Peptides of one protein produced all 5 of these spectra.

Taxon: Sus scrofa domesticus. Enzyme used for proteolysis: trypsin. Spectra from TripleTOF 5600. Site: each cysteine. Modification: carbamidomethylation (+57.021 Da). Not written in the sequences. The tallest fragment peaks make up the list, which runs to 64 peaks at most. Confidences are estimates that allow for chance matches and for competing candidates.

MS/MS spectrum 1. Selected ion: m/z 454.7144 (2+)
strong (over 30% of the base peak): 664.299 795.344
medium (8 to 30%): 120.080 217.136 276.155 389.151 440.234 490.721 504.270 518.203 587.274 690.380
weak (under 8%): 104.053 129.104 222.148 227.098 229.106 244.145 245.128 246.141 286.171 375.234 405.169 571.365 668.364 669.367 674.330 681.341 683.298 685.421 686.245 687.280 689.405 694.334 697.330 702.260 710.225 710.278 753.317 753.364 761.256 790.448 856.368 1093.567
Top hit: IMCLDEK, very likely, 85%; alternatively something else, long shot, 15%
Explained peaks:
276.155 → y2 +EK
504.270 → y4 +LD
664.299 → y5 +C
795.344 → y6 +M
245.128 → b2 +IM
405.169 → b3 +C
129.104 → y1-18
217.136 → a2
389.151 → internal-CLD
104.053 → immonium M

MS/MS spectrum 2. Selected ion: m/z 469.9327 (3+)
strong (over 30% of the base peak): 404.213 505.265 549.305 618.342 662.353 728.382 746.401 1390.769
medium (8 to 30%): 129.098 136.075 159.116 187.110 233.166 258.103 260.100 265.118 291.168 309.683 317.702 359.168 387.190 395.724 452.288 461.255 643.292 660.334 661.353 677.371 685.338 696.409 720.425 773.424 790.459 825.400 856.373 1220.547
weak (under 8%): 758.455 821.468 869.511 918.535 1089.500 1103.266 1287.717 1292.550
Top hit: KKYELQLTQEK, near certain, 99%
Explained peaks:
404.213 → y3 +QEK
505.265 → y4 +T
618.342 → y5 +L
746.401 → y6 +Q
549.305 → b4
790.459 → b6 +LQ
395.724 → b6^2
387.190 → y3-17
728.382 → y6-18
773.424 → b6-17
136.075 → immonium Y

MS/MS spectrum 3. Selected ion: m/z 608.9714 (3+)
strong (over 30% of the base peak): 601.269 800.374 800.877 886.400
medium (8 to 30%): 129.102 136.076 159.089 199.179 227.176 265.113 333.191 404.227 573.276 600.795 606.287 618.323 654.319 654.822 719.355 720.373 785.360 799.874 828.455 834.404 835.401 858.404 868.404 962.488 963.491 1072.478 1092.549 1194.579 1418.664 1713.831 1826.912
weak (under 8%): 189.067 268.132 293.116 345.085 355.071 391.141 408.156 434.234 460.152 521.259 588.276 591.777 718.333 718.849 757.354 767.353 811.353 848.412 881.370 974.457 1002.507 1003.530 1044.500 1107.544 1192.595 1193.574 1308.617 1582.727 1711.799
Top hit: LLYENTEKDLSDTQR, near certain, 99%
Explained peaks:
404.227 → y3 +TQR
606.287 → y5 +SD
719.355 → y6 +L
834.404 → y7 +D
962.488 → y8 +K
1192.595 → y10 +TE
718.333 → y12^2 +EN
799.874 → y13^2 +Y
1711.799 → y14 +L
227.176 → b2 +LL
588.276 → y5-18
1418.664 → y12-17
199.179 → a2
136.076 → immonium Y
963.491 → y8 isotope

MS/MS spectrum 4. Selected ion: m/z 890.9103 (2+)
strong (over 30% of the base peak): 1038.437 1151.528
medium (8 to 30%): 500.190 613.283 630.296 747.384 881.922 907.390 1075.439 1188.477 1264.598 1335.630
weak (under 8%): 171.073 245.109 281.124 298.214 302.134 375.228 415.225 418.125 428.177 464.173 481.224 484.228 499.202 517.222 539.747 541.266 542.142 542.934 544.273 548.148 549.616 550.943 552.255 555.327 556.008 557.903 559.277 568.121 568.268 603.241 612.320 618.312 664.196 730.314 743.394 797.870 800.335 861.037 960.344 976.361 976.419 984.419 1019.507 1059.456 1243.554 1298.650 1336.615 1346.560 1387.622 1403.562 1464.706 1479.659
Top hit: QSTEALIMCEQDISR, near certain, 99%
Explained peaks:
375.228 → y3 +ISR
618.312 → y5 +QD
907.390 → y7 +CE
1038.437 → y8 +M
1151.528 → y9 +I
1264.598 → y10 +L
1335.630 → y11 +A
1464.706 → y12 +E
517.222 → b5
743.394 → b7 +LI
428.177 → b4-18
500.190 → b5-17
613.283 → b6-17
881.922 → precursor-18^2
302.134 → internal-TEA

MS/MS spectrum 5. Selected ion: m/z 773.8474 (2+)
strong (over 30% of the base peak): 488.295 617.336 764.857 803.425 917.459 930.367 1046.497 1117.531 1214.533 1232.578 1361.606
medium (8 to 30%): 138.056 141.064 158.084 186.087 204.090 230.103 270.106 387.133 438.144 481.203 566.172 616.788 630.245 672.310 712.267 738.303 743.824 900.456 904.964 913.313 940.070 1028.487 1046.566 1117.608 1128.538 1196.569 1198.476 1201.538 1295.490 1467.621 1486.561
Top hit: ANEDAENWENKAR, near certain, 99%
Explained peaks:
488.295 → y4
617.336 → y5 +E
803.425 → y6 +W
917.459 → y7 +N
1046.497 → y8 +E
1117.531 → y9 +A
1232.578 → y10 +D
616.788 → y10^2
1361.606 → y11 +E
186.087 → b2 +AN
630.245 → b6
930.367 → b8 +NW
1028.487 → y8-18
1214.533 → y10-18
672.310 → y11-18^2
764.857 → precursor-18^2

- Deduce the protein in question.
  Testis specific 10 (TSGA10, A0A8D1HWX1).

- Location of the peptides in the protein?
  LLYENTEKDLSDTQR (399-413), KKYELQLTQEK (418-428), IMCLDEK (429-435), QSTEALIMCEQDISR (508-522), ANEDAENWENKAR (614-626).

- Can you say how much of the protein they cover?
  Coverage by residue: 61 of 892 (7%).